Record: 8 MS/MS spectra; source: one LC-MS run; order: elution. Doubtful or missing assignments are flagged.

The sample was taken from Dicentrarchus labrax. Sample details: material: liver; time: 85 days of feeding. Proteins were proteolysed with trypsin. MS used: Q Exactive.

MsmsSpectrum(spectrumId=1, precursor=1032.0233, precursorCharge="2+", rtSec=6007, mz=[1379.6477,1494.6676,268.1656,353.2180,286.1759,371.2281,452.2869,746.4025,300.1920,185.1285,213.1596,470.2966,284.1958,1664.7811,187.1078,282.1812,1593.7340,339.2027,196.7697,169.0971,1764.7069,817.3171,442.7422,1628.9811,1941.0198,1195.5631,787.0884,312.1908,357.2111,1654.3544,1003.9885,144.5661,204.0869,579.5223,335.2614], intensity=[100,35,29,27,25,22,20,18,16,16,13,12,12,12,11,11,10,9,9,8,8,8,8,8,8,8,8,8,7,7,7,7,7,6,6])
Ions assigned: 169.0971 (b2-H2O), 185.1285 (int. LA), 187.1078 (b2), 213.1596 (int. VL), 268.1656 (b3-H2O), 282.1812 (int. SVL-H2O), 284.1958 (int. VLA), 286.1759 (b3), 300.1920 (int. SVL), 371.2281 (int. SVLA), 452.2869 (b5-H2O), 470.2966 (b5), 746.4025 (y8), 1195.5631 (y12), 1379.6477 (y14), 1494.6676 (y15), 1593.7340 (y16), 1664.7811 (y17)
Candidate sequences:
#1 VSVLAVDPSSC(+57.02)TTGGSLLGDK - 90%

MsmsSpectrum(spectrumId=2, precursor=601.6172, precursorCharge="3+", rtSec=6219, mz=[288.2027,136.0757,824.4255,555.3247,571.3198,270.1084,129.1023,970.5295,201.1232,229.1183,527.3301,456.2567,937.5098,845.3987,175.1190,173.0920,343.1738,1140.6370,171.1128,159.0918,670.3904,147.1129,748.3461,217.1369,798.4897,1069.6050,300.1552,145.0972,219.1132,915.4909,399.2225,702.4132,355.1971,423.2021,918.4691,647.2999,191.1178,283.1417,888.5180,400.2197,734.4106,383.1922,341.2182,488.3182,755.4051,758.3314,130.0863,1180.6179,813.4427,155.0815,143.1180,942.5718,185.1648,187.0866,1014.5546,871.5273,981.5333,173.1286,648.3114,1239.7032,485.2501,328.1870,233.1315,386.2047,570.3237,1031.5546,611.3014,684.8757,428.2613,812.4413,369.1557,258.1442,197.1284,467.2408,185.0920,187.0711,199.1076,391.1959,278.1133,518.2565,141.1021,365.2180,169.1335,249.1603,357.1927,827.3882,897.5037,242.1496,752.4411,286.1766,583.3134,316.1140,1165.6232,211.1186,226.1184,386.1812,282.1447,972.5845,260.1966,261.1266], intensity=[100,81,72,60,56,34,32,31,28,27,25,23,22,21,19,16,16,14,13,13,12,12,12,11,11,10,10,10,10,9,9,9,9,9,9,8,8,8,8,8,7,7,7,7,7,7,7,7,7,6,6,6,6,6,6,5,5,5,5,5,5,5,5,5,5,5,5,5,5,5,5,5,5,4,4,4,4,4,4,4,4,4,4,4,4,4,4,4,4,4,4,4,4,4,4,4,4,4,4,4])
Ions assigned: 129.1023 (y1-H2O), 130.0863 (y1-NH3), 136.0757 (imm. Y), 147.1129 (y1), 159.0918 (imm. W), 258.1442 (y2-NH3), 369.1557 (b3-NH3), 386.1812 (b3), 386.2047 (y3-NH3), 423.2021 (y7(2+)), 467.2408 (b4-H2O), 485.2501 (b4), 518.2565 (y4), 647.2999 (y5), 648.3114 (b5), 748.3461 (y6), 827.3882 (y7-H2O), 845.3987 (y7)
Candidate sequences:
#1 QAWVYFYPTEDQQK - 99%
Likely also present: ARDIVPGDIVEVAVGDKVPADIR (4+, m/z 601.83): 175.1190 (y1), 288.2027 (y2), 343.1738 (b3), 456.2567 (b4), 555.3247 (b5), 571.3198 (y5), 670.3904 (y6), 824.4255 (b8), 937.5098 (b9), 970.5295 (y9), 1069.6050 (y10), 1140.6370 (y11), 1165.6232 (b11), 1239.7032 (y12)

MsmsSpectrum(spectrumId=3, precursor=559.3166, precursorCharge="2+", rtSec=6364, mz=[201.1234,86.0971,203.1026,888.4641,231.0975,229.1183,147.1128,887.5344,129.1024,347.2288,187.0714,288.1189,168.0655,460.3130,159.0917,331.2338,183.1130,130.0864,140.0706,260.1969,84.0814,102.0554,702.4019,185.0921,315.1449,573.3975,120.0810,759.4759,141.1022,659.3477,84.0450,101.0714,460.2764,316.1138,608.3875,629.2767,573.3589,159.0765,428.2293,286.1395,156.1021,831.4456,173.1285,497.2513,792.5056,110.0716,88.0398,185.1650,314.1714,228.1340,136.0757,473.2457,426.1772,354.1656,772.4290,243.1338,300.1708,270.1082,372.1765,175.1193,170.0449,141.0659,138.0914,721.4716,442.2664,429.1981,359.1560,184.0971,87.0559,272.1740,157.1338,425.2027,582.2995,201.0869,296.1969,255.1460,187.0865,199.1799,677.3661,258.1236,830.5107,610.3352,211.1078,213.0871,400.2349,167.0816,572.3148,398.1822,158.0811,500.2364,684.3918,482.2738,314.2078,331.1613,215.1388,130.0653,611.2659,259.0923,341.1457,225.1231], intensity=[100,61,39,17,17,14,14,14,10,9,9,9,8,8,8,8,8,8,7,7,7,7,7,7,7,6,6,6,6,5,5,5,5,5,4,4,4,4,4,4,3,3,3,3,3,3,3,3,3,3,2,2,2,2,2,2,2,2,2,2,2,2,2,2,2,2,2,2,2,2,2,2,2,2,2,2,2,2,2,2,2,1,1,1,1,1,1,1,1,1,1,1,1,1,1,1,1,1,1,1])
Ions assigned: 84.0450 (imm. E-H2O), 84.0814 (imm. K-NH3), 86.0971 (imm. L/I), 102.0554 (imm. E), 129.1024 (y1-H2O), 130.0864 (y1-NH3), 147.1128 (y1), 159.0917 (imm. W), 203.1026 (a2), 213.0871 (b2-H2O), 231.0975 (b2), 260.1969 (y2), 270.1082 (b3-H2O), 288.1189 (b3), 296.1969 (int. ILS-H2O), 314.2078 (int. ILS), 315.1449 (int. GAW), 331.1613 (a4), 341.1457 (b4-H2O), 347.2288 (y3), 359.1560 (b4), 428.2293 (int. GAWI), 460.3130 (y4), 573.3975 (y5), 759.4759 (y6), 830.5107 (y7), 887.5344 (y8)
Candidate sequences:
#1 TEGAWILSLK - 99%

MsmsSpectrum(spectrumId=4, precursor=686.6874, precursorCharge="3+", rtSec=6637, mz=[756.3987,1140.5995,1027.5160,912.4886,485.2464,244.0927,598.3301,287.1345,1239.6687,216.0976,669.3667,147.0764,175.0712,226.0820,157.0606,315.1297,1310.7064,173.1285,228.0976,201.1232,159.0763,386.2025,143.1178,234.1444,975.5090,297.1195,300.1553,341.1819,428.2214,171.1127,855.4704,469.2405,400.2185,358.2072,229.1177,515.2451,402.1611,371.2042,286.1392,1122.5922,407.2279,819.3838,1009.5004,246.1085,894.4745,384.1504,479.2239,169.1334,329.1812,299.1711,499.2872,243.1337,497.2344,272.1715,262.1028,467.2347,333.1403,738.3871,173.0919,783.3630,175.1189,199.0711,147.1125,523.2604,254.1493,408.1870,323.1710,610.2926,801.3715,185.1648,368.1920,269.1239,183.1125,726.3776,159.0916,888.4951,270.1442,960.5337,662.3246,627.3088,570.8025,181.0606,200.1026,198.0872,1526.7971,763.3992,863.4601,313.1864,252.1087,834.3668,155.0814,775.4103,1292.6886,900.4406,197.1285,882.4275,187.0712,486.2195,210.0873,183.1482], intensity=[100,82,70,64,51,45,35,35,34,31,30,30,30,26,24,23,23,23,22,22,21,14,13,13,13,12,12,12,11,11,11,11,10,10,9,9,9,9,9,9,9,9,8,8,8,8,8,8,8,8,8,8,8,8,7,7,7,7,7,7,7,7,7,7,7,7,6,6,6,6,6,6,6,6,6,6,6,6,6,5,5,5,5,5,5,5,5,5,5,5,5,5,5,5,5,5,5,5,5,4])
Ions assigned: 143.1178 (int. AV-CO), 147.0764 (a2), 147.1125 (y1), 157.0606 (b2-H2O), 159.0763 (int. SA), 171.1127 (int. AV), 173.1285 (int. SL-CO), 175.0712 (b2), 183.1125 (int. SL-H2O), 198.0872 (int. SQ-H2O), 200.1026 (int. QA), 201.1232 (int. SL), 216.0976 (int. SQ), 228.0976 (int. SSA-H2O), 229.1177 (int. LD), 234.1444 (y2), 244.0927 (b3-H2O), 246.1085 (int. SSA), 252.1087 (int. GGH), 262.1028 (b3), 269.1239 (int. SQA-H2O), 286.1392 (int. LDG), 287.1345 (int. SQA), 299.1711 (int. QAV), 315.1297 (b4-H2O), 329.1812 (int. LSQ), 333.1403 (b4), 371.2042 (y3), 386.2025 (int. SQAV), 400.2185 (int. LSQA), 402.1611 (b5-H2O), 428.2214 (y4), 467.2347 (y5-H2O), 485.2464 (y5), 515.2451 (b6-H2O), 570.8025 (y12(2+)), 598.3301 (y6), 669.3667 (y7), 738.3871 (y8-H2O), 756.3987 (y8), 763.3992 (y16(2+)), 801.3715 (b9-H2O), 819.3838 (b9), 855.4704 (y9), 863.4601 (y18(2+)), 894.4745 (y10-H2O), 900.4406 (b10-H2O), 912.4886 (y10), 1009.5004 (y11-H2O), 1027.5160 (y11), 1122.5922 (y12-H2O), 1140.5995 (y12), 1239.6687 (y13), 1292.6886 (y14-H2O), 1310.7064 (y14)
Candidate sequences:
#1 SSSASLSQAVLDGVSALGGHSK - 99%

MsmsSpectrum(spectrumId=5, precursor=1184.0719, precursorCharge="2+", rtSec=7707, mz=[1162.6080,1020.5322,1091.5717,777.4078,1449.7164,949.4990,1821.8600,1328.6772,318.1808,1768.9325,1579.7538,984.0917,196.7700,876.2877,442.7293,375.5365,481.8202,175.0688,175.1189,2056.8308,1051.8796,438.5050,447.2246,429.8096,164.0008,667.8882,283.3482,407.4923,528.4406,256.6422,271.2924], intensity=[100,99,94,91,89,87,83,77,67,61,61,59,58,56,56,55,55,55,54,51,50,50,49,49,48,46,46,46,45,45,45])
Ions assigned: 175.1189 (y1), 318.1808 (b3), 447.2246 (b4), 777.4078 (y7), 949.4990 (y9), 1020.5322 (y10), 1091.5717 (y11), 1162.6080 (y12), 1449.7164 (y15), 1821.8600 (y18)
Candidate sequences:
#1 AFVEVNEEGTEAAAATGAVMMLR - 90%

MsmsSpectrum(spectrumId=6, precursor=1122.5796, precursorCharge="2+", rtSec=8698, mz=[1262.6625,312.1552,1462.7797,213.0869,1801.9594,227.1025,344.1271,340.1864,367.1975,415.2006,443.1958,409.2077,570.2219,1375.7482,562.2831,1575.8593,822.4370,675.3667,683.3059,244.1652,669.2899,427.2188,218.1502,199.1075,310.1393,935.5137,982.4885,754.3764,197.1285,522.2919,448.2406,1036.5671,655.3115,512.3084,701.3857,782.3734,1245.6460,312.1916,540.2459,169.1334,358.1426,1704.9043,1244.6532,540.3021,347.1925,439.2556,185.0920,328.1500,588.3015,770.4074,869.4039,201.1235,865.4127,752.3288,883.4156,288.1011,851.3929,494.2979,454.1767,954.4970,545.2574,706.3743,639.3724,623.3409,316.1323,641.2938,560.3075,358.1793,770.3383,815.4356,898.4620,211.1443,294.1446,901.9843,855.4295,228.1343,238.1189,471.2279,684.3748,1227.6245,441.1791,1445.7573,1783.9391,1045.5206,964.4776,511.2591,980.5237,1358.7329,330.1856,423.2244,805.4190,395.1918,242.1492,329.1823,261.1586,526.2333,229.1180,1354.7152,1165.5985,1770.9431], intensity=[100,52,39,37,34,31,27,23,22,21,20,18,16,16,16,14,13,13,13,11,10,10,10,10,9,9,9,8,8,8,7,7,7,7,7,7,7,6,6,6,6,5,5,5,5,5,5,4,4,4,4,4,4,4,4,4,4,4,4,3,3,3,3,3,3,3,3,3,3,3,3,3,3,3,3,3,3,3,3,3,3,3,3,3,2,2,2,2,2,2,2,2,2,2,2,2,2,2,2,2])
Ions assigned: 169.1334 (a2), 185.0920 (int. PD-CO), 197.1285 (b2), 199.1075 (int. PE-CO), 201.1235 (y2-NH3), 211.1443 (int. LP), 213.0869 (int. PD), 218.1502 (y2), 227.1025 (int. PE), 228.1343 (int. LN), 261.1586 (int. LF), 294.1446 (b3-H2O), 310.1393 (int. PET-H2O), 312.1552 (b3), 328.1500 (int. PET), 329.1823 (y3-H2O), 340.1864 (int. PEI), 344.1271 (int. PDM), 347.1925 (y3), 358.1426 (int. MPE), 415.2006 (a4), 427.2188 (int. PEIS), 441.1791 (int. PDMP), 443.1958 (b4), 448.2406 (y4), 471.2279 (int. MPEI), 540.2459 (b5), 540.3021 (int. PEISL), 545.2574 (y5-NH3), 562.2831 (y5), 570.2219 (int. PDMPE), 588.3015 (int. PETLF), 641.2938 (a6), 669.2899 (b6), 675.3667 (y6), 683.3059 (int. PDMPEI), 701.3857 (int. PETLFL), 754.3764 (a7), 782.3734 (b7), 822.4370 (y7), 851.3929 (b8-H2O), 869.4039 (b8), 935.5137 (y8), 954.4970 (a9), 964.4776 (b9-H2O), 982.4885 (b9), 1036.5671 (y9), 1244.6532 (y11-H2O), 1245.6460 (y11-NH3), 1262.6625 (y11), 1375.7482 (y12), 1445.7573 (y13-NH3), 1462.7797 (y13), 1575.8593 (y14), 1704.9043 (y15), 1783.9391 (y16-H2O), 1801.9594 (y16)
Candidate sequences:
#1 VPDMPEISLPETLFLNTEAK - 99%

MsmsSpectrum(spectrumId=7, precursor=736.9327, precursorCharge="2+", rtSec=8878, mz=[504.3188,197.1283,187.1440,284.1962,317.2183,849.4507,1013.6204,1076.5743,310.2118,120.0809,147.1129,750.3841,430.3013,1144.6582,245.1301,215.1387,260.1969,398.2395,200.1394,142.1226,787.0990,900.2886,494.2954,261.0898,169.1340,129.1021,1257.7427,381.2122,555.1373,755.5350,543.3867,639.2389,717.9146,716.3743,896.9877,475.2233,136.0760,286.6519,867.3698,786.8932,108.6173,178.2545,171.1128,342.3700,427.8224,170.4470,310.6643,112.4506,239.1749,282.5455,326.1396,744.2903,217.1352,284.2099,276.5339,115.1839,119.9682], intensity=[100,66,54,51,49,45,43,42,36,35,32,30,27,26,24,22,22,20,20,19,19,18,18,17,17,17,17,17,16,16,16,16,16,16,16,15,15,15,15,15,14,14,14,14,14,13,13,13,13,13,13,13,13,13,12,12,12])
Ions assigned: 120.0809 (imm. F), 129.1021 (y1-H2O), 147.1129 (y1), 171.1128 (b2), 260.1969 (y2), 284.1962 (b3), 398.2395 (int. GLLN), 494.2954 (b5-NH3), 504.3188 (y4), 750.3841 (y6), 849.4507 (y7), 1076.5743 (y9)
Candidate sequences:
#1 LGLLNIVMDPFLK - 99%

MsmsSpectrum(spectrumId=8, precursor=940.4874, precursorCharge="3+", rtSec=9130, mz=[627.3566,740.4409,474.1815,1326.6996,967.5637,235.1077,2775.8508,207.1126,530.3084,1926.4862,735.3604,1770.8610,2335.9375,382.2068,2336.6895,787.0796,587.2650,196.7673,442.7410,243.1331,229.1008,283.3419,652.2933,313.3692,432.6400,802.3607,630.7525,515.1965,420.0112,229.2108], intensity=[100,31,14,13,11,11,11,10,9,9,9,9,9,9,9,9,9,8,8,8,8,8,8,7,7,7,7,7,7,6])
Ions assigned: 530.3084 (y8(2+)), 627.3566 (y5), 740.4409 (y6)
Candidate sequences:
#1 SLGIKSPSSVQHHQNC(+57.02)RYIFIYGK - 60%
#2 SFLDQLGFLEIETPMMNIIPGGAVAR - 15%
#3 something else - 25%
Another sequence also explains some of the peaks.